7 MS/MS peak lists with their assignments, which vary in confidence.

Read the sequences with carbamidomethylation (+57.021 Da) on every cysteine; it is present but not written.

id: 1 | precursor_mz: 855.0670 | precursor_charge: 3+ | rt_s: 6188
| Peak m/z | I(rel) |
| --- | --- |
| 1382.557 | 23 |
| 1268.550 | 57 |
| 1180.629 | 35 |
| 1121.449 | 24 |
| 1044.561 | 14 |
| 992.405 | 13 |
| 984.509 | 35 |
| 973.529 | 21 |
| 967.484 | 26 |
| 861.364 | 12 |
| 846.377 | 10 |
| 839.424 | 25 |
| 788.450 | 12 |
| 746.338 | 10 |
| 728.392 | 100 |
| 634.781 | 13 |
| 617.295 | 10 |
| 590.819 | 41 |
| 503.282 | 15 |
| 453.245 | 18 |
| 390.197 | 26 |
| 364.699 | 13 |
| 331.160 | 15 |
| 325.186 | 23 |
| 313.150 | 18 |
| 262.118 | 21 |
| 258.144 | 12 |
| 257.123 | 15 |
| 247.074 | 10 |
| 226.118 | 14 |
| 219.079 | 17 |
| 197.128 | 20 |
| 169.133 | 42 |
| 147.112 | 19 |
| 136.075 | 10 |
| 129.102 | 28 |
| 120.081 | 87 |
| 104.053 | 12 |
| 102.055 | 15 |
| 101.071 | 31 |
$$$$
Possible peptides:
* DMEKLDEMEFNPVQQPQLNEK at M+1 - 0.90
Explained intensity: 81%
Precursor neutral mass: 2562.179 Da (M+1 peak)
Assigned peaks: 101.071 Q immonium, 102.055 E immonium, 104.053 M immonium, 120.081 F immonium, 129.102 y1-H2O, 147.112 y1, 169.133 int PV-CO, 197.128 int PV, 219.079 a2, 226.118 int QP, 247.074 b2, 257.123 int QQ, 258.144 y2-H2O, 262.118 int FN, 325.186 int PVQ, 364.699 y6 2+, 390.197 y3, 453.245 int PVQQ, 503.282 y4, 590.819 y10 2+, 617.295 b5, 728.392 y6, 839.424 y7-NH3, 861.364 b7, 967.484 y8-NH3, 984.509 y8, 992.405 b8, 1121.449 b9, 1180.629 y10, 1382.557 b11

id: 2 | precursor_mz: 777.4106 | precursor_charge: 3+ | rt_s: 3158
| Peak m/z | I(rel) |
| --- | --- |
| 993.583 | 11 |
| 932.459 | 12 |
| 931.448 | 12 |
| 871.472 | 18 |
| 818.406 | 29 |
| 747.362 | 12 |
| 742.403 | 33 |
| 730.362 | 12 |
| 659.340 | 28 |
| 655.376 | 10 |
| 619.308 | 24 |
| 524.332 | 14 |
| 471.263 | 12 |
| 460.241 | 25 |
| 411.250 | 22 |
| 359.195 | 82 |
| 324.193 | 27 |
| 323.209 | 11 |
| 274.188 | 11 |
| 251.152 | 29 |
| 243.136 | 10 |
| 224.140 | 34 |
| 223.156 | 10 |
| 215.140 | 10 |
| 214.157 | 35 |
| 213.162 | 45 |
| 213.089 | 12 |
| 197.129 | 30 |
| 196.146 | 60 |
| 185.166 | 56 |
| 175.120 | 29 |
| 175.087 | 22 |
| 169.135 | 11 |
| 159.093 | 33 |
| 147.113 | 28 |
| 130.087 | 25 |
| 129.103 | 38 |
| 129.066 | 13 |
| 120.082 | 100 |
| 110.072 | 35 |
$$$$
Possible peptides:
* QIVFLQRPVMWNSAAQTPDK at M+1 - 0.85
Explained intensity: 64%
Precursor neutral mass: 2329.210 Da (M+1 peak)
Assigned peaks: 120.082 F immonium, 129.103 y1-H2O, 130.087 y1-NH3, 147.113 y1, 159.093 W immonium, 169.135 int PV-CO, 185.166 int IV-CO, 197.129 int PV, 213.089 int PD, 213.162 int IV, 214.157 a2, 224.140 b2-H2O, 323.209 b3-H2O, 324.193 b3-NH3, 359.195 y3, 460.241 y4, 471.263 b4-NH3, 659.340 y6, 730.362 y7, 871.472 b15 2+, 931.448 y9, 932.459 y9 isotope

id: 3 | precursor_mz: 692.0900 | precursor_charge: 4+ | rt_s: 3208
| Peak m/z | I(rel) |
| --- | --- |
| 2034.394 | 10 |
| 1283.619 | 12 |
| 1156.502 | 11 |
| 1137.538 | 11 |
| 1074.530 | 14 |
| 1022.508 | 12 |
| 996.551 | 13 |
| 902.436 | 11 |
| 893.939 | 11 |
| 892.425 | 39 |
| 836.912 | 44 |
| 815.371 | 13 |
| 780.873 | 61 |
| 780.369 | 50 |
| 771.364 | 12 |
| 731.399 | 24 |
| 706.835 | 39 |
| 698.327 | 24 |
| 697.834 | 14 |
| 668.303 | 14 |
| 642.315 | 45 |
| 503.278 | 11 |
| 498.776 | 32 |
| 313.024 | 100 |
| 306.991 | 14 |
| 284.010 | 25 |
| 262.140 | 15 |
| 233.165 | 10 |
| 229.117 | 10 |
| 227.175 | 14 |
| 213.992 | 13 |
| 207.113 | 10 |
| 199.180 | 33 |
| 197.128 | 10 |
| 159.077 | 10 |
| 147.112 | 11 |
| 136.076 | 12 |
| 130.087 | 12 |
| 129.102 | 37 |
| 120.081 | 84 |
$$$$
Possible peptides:
* GTTGTQASFLQLFEGDDHKVEQLDK at M+1 - 0.70
* GTTGTQ[Deamidated]ASFLQLFEGDDHKVEQLDK - 0.20
The extra dalton could be deamidation or an isotope peak.
Precursor neutral mass: 2764.331 Da (M+1 peak)
Assigned peaks, assuming the first: 120.081 F immonium, 129.102 y1-H2O, 130.087 y1-NH3, 147.112 y1, 159.077 b2, 229.117 int VE, 262.140 y2, 498.776 y8 2+, 503.278 y4, 642.315 y11 2+, 697.834 y12-H2O 2+, 698.327 y12-NH3 2+, 706.835 y12 2+, 731.399 y6, 771.364 y13-H2O 2+, 780.369 y13 2+, 780.873 y13 2+ isotope, 836.912 y14 2+, 892.425 y15-NH3 2+, 996.551 y8, 1022.508 y17-NH3 2+, 1074.530 y18 2+, 1283.619 y11

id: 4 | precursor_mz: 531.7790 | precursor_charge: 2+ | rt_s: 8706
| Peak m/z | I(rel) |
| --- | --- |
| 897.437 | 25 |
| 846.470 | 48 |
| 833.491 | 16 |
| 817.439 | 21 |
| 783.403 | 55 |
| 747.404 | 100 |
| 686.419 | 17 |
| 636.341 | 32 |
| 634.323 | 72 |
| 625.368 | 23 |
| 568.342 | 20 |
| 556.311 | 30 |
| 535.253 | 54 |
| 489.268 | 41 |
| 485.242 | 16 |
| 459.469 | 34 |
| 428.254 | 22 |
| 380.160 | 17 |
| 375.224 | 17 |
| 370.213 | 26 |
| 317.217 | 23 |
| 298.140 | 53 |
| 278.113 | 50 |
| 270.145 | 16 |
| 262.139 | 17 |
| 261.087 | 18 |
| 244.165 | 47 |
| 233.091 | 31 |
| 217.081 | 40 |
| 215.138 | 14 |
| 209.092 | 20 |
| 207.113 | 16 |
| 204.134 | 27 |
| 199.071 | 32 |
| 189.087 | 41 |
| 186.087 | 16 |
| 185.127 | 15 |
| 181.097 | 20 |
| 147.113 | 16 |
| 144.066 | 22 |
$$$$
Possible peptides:
* DTVLVCLDK - 0.99
Precursor error: +0.7 ppm
Explained intensity: 45%
Precursor neutral mass: 1061.543 Da
Assigned peaks: 147.113 y1, 189.087 a2, 199.071 b2-H2O, 217.081 b2, 262.139 y2, 298.140 b3-H2O, 375.224 y3, 535.253 y4, 634.323 y5, 747.404 y6, 783.403 b7-H2O, 846.470 y7

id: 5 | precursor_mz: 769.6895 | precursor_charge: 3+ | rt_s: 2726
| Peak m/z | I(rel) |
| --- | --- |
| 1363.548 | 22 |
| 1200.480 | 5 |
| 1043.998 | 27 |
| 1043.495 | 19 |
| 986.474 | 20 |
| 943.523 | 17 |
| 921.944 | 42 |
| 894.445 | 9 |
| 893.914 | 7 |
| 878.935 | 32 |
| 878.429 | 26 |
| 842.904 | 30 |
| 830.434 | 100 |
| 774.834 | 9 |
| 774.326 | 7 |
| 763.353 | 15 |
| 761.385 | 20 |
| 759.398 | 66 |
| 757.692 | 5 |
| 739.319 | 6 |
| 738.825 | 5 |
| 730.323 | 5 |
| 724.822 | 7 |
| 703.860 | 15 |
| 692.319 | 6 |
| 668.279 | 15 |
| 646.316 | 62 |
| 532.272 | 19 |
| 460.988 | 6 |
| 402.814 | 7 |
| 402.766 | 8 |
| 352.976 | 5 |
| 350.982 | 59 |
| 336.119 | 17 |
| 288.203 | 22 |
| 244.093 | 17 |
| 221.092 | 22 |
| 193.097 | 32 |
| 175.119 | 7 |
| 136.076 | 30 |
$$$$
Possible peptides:
* GYDQSAYDGKDYIALNEDLR at M+1 - 0.90
Explained intensity: 81%
Precursor neutral mass: 2306.047 Da (M+1 peak)
Assigned peaks: 136.076 Y immonium, 175.119 y1, 193.097 a2, 221.092 b2, 244.093 int DQ, 288.203 y2, 336.119 b3, 532.272 y4, 646.316 y5, 703.860 y12 2+, 738.825 b13 2+, 759.398 y6, 761.385 y13 2+, 763.353 p-H2O 3+, 774.326 b14 2+, 774.834 b14 2+ isotope, 830.434 y7, 842.904 y14 2+, 878.429 y15 2+, 878.935 y15 2+ isotope, 921.944 y16 2+, 943.523 y8, 1043.495 y18 2+, 1043.998 y18 2+ isotope, 1200.480 b11, 1363.548 b12

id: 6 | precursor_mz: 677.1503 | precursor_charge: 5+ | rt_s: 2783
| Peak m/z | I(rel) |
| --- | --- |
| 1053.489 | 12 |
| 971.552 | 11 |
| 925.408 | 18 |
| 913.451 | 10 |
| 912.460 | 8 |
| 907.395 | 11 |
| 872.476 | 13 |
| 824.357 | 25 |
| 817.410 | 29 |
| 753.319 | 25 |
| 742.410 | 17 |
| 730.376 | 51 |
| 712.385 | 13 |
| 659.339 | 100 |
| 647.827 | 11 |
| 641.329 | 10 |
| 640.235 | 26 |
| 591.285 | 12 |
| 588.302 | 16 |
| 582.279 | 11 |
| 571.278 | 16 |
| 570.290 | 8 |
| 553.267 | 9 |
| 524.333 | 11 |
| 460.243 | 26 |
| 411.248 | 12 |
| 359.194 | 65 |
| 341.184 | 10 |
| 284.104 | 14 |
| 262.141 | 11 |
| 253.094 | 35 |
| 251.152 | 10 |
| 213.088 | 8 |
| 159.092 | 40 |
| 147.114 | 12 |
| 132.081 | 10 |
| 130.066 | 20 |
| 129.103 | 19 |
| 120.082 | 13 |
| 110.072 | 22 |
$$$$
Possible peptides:
* HDSEGNLATKQIVFLQRPVMWNSAAQTPDK - 0.99
Precursor error: +6.4 ppm
Explained intensity: 79%
Precursor neutral mass: 3380.715 Da
Assigned peaks: 110.072 H immonium, 120.082 F immonium, 129.103 y1-H2O, 147.114 y1, 159.092 W immonium, 213.088 int PD, 253.094 b2, 262.141 y2, 341.184 y3-H2O, 359.194 y3, 460.243 y4, 570.290 y5-H2O, 571.278 y5-NH3, 582.279 b11-H2O 2+, 588.302 y5, 591.285 b11 2+, 640.235 b6, 641.329 y6-H2O, 647.827 b12 2+, 659.339 y6, 730.376 y7, 753.319 b7, 817.410 y8, 824.357 b8, 907.395 b9-H2O, 925.408 b9

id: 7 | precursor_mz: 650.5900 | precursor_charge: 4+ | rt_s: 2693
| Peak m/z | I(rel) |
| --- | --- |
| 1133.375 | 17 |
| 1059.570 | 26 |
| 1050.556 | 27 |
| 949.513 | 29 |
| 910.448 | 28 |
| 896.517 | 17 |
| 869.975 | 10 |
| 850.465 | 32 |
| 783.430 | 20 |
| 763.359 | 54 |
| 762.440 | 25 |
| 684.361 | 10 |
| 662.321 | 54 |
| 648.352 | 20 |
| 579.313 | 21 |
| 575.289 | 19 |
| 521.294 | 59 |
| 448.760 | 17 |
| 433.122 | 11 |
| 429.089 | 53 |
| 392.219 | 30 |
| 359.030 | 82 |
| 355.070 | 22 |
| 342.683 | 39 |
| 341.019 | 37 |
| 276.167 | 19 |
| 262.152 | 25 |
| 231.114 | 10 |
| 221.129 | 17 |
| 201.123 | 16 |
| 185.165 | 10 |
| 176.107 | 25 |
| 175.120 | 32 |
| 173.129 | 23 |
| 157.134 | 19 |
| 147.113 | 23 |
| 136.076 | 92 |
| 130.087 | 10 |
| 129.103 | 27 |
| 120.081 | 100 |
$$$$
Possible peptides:
* RLNHYVLYKAVQGFFTSNNATR - 0.90
Precursor error: -5.6 ppm
Explained intensity: 53%
Precursor neutral mass: 2598.331 Da
Assigned peaks: 120.081 F immonium, 136.076 Y immonium, 175.120 y1, 276.167 y2, 342.683 b5 2+, 392.219 b6 2+, 448.760 b7 2+, 521.294 b4, 575.289 y5, 662.321 y6, 684.361 b5, 763.359 y7, 783.430 b6, 896.517 b7, 910.448 y8, 949.513 y17-H2O 2+, 1059.570 b8

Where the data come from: Sample species: Homo sapiens. For digestion, trypsin was used. MS/MS fragmentation: HCD.